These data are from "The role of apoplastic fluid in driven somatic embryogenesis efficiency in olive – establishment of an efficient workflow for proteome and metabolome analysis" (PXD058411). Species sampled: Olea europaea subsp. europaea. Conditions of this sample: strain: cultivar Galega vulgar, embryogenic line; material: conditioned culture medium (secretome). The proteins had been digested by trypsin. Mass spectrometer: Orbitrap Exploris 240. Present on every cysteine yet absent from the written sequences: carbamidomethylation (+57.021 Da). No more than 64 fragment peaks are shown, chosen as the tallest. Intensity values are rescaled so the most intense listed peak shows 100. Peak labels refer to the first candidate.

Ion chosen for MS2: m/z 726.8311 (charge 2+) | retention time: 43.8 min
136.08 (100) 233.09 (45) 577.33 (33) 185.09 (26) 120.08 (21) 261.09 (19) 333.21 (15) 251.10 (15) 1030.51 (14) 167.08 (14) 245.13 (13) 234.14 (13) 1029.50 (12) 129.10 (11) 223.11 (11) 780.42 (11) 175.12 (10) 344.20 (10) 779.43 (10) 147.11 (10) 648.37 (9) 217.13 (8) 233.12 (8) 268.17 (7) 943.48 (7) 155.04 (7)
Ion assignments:
mz,ion
147.11,y(1)+
234.14,y(2)+
333.21,y(3)+
577.33,y(5)+
648.37,y(6)+
1029.50,y(9)+
261.09,b(2)+
129.10,y(1)-H2O+
233.09,a(2)+
217.13,internal-PF-CO
223.11,internal-YS-CO
245.13,internal-PF
251.10,internal-YS
344.20,internal-PFV
120.08,Imm-F
136.08,Imm-Y
1030.51,y(9)+ 13C
First choice: EMYSYMAPFVSK
Confidence: 0.99
PTMs: none
Molecular formula: C67H97N13O19S2
Precursor error: +0.8 ppm
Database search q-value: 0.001
Protein match: Berberine bridge enzyme-like 21 (OLEA9_A087760, A0A8S0TPM4)
Species: Olea europaea